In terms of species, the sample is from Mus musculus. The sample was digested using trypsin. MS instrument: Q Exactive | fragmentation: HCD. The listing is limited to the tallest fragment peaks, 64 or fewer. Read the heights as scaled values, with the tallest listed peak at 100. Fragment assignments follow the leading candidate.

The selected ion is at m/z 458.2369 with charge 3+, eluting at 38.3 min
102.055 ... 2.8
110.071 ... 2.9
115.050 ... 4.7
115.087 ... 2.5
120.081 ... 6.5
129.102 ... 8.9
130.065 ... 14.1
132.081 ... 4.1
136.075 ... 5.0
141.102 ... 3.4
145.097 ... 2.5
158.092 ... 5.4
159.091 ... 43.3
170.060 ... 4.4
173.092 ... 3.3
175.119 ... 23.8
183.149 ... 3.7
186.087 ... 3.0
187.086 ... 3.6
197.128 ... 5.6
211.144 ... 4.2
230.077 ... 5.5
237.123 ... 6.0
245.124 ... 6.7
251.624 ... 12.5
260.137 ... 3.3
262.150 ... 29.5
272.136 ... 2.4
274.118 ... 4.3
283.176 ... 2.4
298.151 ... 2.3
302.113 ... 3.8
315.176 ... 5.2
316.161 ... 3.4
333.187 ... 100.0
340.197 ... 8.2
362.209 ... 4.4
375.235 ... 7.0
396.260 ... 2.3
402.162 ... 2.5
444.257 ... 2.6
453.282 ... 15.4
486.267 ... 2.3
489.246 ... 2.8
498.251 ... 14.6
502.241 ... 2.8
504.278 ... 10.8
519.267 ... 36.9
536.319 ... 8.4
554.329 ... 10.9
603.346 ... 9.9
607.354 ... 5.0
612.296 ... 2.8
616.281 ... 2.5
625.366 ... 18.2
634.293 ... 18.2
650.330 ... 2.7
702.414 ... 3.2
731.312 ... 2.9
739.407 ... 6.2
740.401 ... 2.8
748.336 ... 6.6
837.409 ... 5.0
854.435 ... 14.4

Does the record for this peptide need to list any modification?
Yes, this peptide carries a diglycine remnant of ubiquitin on K1.

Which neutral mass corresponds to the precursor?
1371.689 Da, where the mass equals 3 times (m/z − 1.00728).

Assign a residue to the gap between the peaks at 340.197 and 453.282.
The gap equals 113.085 and corresponds to leucine or isoleucine (L/I), which has a residue mass of 113.084.

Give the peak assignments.
y1 +R = 175.119, y2 +S = 262.150, y3 +A = 333.187, y4 +W = 519.267, y4 2+ = 260.137, y5 +D = 634.293, y6 +N = 748.336, b2 +K[+114.0429]P = 340.197, b3 +L = 453.282, b4 +T = 554.329, b5 +A = 625.366, b6 +N = 739.407, b7 +D = 854.435, y1-NH3 = 158.092, y2-NH3 = 245.124, y3-H2O = 315.176, y3-NH3 = 316.161, y4-NH3 = 502.241, y4-NH3 2+ = 251.624, y5-H2O = 616.281, y6-NH3 = 731.312, b4-H2O = 536.319, b5-H2O = 607.354, b7-NH3 = 837.409, int(TA-CO) = 145.097, int(TA) = 173.092, int(PL-CO) = 183.149, int(AN) = 186.087, int(PL) = 211.144, int(ND) = 230.077, int(DW-CO) = 274.118, int(DW) = 302.113, int(TAND) = 402.162, int(PLTAND) = 612.296, immonium W = 159.091

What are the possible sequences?
K[+114.0429]PLTANDWASR
Reliability: high, 99%

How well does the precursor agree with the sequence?
Calculated m/z: 458.2371; error: -0.5 ppm.

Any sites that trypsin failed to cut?
There are none.

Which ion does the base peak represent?
m/z 333.187 is identified as y3, representing the last 3 residues (ASR), charge 1+.